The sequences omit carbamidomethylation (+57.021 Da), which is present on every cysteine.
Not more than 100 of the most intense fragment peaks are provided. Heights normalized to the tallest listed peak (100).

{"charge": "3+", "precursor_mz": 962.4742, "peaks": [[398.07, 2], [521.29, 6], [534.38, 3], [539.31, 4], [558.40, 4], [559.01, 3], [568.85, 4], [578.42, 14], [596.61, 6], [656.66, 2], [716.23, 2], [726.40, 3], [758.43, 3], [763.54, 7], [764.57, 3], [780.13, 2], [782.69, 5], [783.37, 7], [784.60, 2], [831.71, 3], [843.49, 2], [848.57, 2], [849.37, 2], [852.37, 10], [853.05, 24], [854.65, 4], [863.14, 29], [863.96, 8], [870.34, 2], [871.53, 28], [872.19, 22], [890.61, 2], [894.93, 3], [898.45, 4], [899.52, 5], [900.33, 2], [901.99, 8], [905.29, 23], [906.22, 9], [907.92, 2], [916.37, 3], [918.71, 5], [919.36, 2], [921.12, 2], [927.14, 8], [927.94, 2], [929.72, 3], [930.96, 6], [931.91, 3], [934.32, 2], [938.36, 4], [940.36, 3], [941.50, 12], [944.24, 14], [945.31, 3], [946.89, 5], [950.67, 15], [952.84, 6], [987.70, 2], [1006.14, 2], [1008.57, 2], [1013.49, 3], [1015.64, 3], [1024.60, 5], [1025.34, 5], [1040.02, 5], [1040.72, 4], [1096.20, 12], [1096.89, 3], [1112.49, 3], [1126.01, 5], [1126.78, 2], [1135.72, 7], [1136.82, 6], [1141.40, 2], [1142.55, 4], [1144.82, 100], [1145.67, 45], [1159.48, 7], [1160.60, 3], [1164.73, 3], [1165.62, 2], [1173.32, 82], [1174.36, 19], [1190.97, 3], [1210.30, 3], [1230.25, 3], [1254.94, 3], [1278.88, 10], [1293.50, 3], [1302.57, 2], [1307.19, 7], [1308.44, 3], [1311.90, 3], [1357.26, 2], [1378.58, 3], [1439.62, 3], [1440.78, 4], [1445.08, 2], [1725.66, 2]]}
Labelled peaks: none made
Hits: unassigned

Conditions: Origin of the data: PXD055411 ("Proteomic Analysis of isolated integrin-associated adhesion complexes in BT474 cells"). The sample is from Homo sapiens. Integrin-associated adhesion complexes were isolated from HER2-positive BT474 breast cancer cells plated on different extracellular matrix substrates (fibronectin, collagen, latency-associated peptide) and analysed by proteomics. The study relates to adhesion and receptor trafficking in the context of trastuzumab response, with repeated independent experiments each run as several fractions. Conditions of this sample: strain: BT474; material: isolated integrin-associated adhesion complexes. What were the spectra measured on? LTQ FT. Fragment m/z values are accurate only to about 0.5.